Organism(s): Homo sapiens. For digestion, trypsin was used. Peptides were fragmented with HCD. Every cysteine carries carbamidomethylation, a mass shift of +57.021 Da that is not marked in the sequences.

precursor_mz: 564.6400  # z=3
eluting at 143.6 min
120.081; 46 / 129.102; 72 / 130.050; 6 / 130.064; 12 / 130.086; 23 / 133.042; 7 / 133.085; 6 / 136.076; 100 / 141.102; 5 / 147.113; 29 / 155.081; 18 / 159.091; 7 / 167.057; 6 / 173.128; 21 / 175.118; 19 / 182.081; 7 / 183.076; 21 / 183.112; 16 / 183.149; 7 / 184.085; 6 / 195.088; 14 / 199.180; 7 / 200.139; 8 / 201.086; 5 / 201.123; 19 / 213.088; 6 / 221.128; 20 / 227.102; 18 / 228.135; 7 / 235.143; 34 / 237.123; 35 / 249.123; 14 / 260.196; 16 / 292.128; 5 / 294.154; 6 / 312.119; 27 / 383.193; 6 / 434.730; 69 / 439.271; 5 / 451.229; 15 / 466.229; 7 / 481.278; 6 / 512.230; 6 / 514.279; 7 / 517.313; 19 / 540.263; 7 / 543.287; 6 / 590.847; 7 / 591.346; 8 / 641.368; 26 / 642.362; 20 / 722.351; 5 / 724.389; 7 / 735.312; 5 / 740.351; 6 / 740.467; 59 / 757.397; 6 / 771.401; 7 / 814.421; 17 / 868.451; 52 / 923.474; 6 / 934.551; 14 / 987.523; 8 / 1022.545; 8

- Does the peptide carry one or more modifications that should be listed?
  Yes, namely cyclisation to pyroglutamate on the N-terminus.

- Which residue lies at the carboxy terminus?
  Lysine [K].

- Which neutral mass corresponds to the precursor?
  Neutral mass = 3 × (m/z − 1.00728) = 1690.898 Da.

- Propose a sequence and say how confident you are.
  [Gln->pyro-Glu]-QAEVTFVGHPGNLVIK
Probability: 0.99
Could also be: nothing close

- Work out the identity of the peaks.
  120.081 -> imm. F | 129.102 -> y1-H2O | 130.086 -> y1-NH3 | 147.113 -> y1 | 155.081 -> a2 | 183.076 -> b2 | 260.196 -> y2 | 294.154 -> int(VGH) | 312.119 -> b3 | 439.271 -> y8 2+ | 481.278 -> int(PGNLV) | 512.230 -> b5 | 517.313 -> y10 2+ | 590.847 -> y11 2+ | 591.346 -> y11 2+ M+1 | 641.368 -> y12 2+ | 740.351 -> b7-H2O | 740.467 -> y7 | 934.551 -> y9